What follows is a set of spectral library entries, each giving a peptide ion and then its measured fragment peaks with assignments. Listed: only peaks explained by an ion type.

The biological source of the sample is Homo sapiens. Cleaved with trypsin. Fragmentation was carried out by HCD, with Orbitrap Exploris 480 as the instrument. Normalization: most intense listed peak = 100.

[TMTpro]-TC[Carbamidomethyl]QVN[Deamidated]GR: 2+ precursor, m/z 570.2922
(232.140, 100.0) "y2" / (347.167, 20.4) "y3" / (908.445, 13.5) "b5"
(694.350, 12.7) "b3" / (175.119, 10.4) "y1" / (330.140, 6.4) "y3-NH3"
(158.092, 6.2) "y1-NH3" / (793.418, 5.6) "b4" / (215.113, 5.0) "y2-NH3"
(566.291, 4.9) "b2" / (406.261, 4.9) "b1" / (329.156, 4.6) "y3-H2O"
(666.355, 3.6) "a3" / (765.423, 3.3) "a4" / (289.096, 2.7) "C[Carbamidomethyl]Q internal"
(112.087, 2.3) "Imm-R-NH3" / (734.323, 2.1) "y6" / (305.214, 1.7) "intact tag"
(388.164, 1.4) "C[Carbamidomethyl]QV internal" / (446.235, 1.3) "y4"
Confidence: 0.99

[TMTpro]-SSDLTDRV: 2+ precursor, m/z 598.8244
(274.187, 100.0) "y2" / (603.345, 100.0) "y5" / (594.304, 91.9) "b3"
(923.463, 35.8) "b6" / (305.214, 33.3) "intact tag" / (707.387, 28.4) "b4"
(257.160, 25.2) "y2-NH3" / (540.285, 12.6) "b7++"
Confidence: 0.98